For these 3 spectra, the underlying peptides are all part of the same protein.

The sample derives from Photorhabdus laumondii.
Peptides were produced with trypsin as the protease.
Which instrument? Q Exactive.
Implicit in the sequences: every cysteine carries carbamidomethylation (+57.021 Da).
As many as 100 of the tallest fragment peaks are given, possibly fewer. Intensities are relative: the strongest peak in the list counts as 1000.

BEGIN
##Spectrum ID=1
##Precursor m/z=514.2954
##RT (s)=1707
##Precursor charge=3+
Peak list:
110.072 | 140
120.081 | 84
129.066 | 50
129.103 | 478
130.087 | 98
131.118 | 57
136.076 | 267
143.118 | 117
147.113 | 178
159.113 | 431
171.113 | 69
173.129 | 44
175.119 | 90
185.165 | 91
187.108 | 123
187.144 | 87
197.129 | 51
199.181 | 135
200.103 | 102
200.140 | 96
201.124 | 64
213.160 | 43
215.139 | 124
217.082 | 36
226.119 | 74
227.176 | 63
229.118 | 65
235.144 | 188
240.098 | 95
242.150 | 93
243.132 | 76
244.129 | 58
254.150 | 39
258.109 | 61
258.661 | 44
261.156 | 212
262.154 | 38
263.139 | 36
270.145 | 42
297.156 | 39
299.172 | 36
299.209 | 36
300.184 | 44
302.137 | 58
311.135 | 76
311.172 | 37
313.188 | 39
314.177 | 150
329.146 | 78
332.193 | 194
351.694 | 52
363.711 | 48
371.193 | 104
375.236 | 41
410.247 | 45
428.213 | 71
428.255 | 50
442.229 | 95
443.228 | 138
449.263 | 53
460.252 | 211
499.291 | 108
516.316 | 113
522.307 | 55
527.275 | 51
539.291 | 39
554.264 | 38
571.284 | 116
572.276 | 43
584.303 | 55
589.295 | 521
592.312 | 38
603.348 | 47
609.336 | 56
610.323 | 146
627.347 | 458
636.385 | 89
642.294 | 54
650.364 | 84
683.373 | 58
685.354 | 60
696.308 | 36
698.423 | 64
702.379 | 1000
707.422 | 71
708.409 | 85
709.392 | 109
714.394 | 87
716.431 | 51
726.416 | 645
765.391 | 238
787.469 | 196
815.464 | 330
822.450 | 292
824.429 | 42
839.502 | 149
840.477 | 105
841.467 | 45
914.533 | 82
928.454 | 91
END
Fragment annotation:
147.11,y1
261.16,y2
332.19,y3
460.25,y4
589.30,y5
702.38,y6
351.69,y6^2
815.46,y7
914.53,y8
200.14,b2
299.21,b3
428.26,b4
499.29,b5
627.35,b6
314.18,b6^2
726.42,b7
363.71,b7^2
839.50,b8
129.10,y1-H2O
130.09,y1-NH3
244.13,y2-NH3
443.23,y4-NH3
571.28,y5-H2O
685.35,y6-NH3
609.34,b6-H2O
610.32,b6-NH3
708.41,b7-H2O
709.39,b7-NH3
698.42,a7
185.17,int VI-CO
199.18,int II-CO
200.10,int AQ
201.12,int VE-CO
213.16,int VI
215.14,int IE-CO
227.18,int II
229.12,int VE
240.10,int EQ-H2O
243.13,int IE
258.11,int EQ
299.17,int AQV
311.14,int EAQ-H2O
329.15,int EAQ
371.19,int IEQ
428.21,int VEAQ
442.23,int IEQA
Possible peptides:
1) AKVEAQVIIEQANK, 0.99
Likely also present: VYDQFISR (2+, m/z 514.26): y1 175.12, y2 262.15, b2 263.14, y3 375.24, y4 522.31, y5 650.36, y6 765.39, y7 928.45

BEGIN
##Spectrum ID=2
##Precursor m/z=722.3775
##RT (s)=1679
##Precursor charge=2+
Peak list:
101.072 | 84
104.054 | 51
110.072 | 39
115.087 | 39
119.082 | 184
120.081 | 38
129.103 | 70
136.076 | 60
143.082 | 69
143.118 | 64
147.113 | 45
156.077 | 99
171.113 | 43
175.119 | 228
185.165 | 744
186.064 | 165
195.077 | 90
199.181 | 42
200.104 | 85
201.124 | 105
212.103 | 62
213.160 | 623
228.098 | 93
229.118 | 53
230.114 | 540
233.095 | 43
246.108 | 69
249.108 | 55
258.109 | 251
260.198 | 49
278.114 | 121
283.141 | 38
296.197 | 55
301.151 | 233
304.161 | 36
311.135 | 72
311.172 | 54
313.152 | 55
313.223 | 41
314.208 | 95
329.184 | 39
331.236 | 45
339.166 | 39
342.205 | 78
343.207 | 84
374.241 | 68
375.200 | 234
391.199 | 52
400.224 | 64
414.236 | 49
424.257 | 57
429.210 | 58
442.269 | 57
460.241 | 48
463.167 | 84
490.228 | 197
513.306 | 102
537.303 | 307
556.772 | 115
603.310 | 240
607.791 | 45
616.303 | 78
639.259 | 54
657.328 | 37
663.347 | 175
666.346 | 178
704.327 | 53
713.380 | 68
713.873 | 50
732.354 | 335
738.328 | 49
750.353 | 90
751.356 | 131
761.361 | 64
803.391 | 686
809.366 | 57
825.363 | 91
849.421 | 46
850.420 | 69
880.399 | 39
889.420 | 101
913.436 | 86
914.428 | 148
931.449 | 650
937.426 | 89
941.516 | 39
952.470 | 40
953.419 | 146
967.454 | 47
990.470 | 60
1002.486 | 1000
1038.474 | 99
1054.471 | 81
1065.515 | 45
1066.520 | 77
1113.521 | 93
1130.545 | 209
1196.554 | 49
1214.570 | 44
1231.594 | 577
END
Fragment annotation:
175.12,y1
304.16,y2
375.20,y3
490.23,y4
603.31,y5
732.35,y6
803.39,y7
931.45,y8
1002.49,y9
1130.55,y10
1231.59,y11
616.30,y11^2
213.16,b2
314.21,b3
442.27,b4
513.31,b5
913.44,y8-H2O
914.43,y8-NH3
1113.52,y10-NH3
556.77,y10-H2O^2
1214.57,y11-NH3
607.79,y11-NH3^2
657.33,y12-NH3^2
296.20,b3-H2O
424.26,b4-H2O
185.17,a2
200.10,int QA
201.12,int VT
212.10,int TQ-H2O
229.12,int ID
230.11,int TQ
283.14,int TQA-H2O
301.15,int TQA
311.17,int VTQ-H2O
329.18,int VTQ
400.22,int VTQA
429.21,int TQAQ
101.07,imm(Q)
Possible peptides:
1) IVTQAQAEIDAER, 0.99

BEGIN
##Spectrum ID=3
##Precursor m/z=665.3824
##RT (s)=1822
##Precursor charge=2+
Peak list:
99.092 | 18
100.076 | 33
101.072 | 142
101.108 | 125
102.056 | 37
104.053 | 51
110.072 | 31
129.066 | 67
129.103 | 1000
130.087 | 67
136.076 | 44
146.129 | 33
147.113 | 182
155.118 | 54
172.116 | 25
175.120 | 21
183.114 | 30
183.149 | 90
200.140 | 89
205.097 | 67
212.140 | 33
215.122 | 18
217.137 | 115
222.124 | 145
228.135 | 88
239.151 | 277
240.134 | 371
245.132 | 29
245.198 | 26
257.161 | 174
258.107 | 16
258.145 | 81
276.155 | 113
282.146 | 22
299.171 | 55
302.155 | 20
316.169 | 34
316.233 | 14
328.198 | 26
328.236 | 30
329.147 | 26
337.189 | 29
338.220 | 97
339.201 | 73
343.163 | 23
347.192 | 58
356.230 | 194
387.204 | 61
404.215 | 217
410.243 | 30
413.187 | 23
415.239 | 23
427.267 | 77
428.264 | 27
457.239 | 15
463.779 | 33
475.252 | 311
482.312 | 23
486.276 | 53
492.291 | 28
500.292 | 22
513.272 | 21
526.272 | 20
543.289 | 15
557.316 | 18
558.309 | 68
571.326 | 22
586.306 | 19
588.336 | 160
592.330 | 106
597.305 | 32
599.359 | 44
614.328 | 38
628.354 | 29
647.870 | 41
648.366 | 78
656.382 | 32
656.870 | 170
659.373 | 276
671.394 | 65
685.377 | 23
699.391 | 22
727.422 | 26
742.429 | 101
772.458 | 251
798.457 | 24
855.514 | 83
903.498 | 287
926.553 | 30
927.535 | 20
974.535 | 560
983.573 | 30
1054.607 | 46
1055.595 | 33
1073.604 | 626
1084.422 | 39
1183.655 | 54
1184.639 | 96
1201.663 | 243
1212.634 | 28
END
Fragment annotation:
147.11,y1
276.16,y2
347.19,y3
404.22,y4
475.25,y5
588.34,y6
659.37,y7
772.46,y8
903.50,y9
974.54,y10
1073.60,y11
1201.66,y12
257.16,b2
356.23,b3
427.27,b4
558.31,b5
671.39,b6
742.43,b7
855.51,b8
428.26,b8^2
926.55,b9
463.78,b9^2
983.57,b10
492.29,b10^2
1054.61,b11
1183.66,b12
592.33,b12^2
129.10,y1-H2O
130.09,y1-NH3
258.15,y2-H2O
457.24,y5-H2O
1055.60,y11-H2O
1184.64,y12-NH3
239.15,b2-H2O
240.13,b2-NH3
338.22,b3-H2O
339.20,b3-NH3
410.24,b4-NH3
101.11,a1
328.24,a3
656.38,p-H2O^2
656.87,p-NH3^2
129.07,int AG
200.14,int QV-CO
217.14,int ML-CO
228.14,int QV
245.13,int ML
258.11,int GAE
299.17,int QVA
302.16,int VAM
316.17,int AML
329.15,int AGAE
387.20,int AMLA
415.24,int VAML
101.07,imm(Q)
102.06,imm(E)
104.05,imm(M)
Possible peptides:
1) KQVAMLAIAGAEK, 0.99

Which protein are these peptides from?
ATP synthase subunit b (atpF, Q7NA90).

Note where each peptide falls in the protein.
AKVEAQVIIEQANK (68-81), IVTQAQAEIDAER (101-113), KQVAMLAIAGAEK (122-134).

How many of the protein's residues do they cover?
They account for 40 of the protein's 156 residues (26%).